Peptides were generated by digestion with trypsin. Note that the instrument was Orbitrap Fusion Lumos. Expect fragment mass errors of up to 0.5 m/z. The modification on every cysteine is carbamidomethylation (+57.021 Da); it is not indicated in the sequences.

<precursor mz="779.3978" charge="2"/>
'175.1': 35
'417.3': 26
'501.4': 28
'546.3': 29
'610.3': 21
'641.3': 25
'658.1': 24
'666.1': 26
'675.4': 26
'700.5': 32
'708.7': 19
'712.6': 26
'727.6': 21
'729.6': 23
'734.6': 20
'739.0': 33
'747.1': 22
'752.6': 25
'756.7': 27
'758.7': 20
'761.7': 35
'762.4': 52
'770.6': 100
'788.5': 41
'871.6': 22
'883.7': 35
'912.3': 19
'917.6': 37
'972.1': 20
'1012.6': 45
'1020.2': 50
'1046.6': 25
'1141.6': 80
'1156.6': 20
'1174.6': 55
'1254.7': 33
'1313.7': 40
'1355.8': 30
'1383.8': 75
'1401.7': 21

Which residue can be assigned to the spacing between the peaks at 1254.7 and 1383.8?
Gap of 129.1 observed, consistent with residue mass 129.0 for glutamate (E).

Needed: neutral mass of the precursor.
The m/z less the proton mass (1.00728), all multiplied by 2, is 1556.781 Da.

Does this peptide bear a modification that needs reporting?
Modifications to report: none.

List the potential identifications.
VQRQEELEELER, very high, 99%

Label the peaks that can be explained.
175.1: y1+, 417.3: y3+, 546.3: y4+, 641.3: b5+, 666.1: y10++, 675.4: y5+, 770.6: precursor-H2O++, 788.5: y6+, 917.6: y7+, 1012.6: b8+, 1046.6: y8+, 1141.6: b9+, 1156.6: y9-H2O+, 1174.6: y9+, 1254.7: b10+, 1313.7: y10-NH3+, 1383.8: b11+